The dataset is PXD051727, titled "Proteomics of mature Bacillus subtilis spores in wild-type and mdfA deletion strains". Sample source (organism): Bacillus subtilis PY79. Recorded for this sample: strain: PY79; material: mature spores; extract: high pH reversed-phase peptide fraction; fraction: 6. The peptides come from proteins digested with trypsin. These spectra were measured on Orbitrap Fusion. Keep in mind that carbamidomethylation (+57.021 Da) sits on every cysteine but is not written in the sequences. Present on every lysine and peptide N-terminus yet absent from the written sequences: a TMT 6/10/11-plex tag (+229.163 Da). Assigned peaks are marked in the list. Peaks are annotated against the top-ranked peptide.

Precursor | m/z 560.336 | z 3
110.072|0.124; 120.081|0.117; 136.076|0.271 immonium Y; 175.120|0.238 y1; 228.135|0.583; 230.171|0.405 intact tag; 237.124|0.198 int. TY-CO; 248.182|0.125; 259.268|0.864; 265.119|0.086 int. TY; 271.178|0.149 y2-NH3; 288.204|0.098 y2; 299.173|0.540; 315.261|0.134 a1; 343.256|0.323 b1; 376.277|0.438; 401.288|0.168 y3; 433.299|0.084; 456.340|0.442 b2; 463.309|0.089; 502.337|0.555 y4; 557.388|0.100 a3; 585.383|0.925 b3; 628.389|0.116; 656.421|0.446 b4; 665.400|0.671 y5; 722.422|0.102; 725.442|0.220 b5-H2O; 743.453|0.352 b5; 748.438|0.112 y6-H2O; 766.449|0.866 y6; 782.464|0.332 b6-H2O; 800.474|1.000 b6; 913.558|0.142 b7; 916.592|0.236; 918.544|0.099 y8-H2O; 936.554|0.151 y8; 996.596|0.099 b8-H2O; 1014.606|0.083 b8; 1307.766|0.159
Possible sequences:
#1 ILEASGLTYTIIR (99%)
Explained intensity: 71%
Bond coverage: 12 of 12
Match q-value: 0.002
Protein: Uncharacterized sugar epimerase YhfK (yhfK, O07609)
Measured neutral mass: 1677.986 Da